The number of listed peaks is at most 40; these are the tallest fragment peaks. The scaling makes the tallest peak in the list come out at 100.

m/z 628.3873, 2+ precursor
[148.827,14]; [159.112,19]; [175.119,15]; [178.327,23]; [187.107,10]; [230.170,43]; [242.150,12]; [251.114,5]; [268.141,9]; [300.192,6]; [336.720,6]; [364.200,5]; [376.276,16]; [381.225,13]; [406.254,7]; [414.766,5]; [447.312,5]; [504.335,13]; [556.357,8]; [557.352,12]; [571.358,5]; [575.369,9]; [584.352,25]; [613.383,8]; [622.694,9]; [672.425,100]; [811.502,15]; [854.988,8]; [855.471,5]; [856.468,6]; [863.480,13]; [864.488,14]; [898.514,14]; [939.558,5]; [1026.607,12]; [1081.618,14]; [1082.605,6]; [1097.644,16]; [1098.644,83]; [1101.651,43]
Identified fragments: y5 = 672.425; cleaved tag = 230.170; b5 = 584.352; a2 = 159.112; y1 = 376.276; y6-NH3 = 811.502; b9-NH3 isotope = 864.488; b9-NH3 = 863.480; y3 = 504.335; b2 = 187.107; y4 = 575.369; a5 = 556.357; y6-NH3++ = 406.254; b3 = 300.192; y5++ = 336.720; y7-NH3 = 939.558; y2 = 447.312; y6++ = 414.766
Proposed sequence: SVLQRPAGAK[+229.1629]
Confidence in the match: very strong, 99%
Modified residues: a TMT 6/10/11-plex tag on K10
Theoretical neutral mass: 1254.7611 Da
Precursor mass error: -0.8 ppm
Intensity explained: 49%
Bond coverage: 8 of 9
Species: Homo sapiens
Residues the ladder does not order: S1-V2

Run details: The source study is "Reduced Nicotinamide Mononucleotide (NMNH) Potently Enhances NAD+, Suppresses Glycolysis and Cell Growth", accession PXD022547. Sample species: Homo sapiens. Sample details: material: cultured cells. The proteins underwent trypsin digestion. The fragmentation method was HCD, and the measurements were made on Orbitrap Fusion Lumos.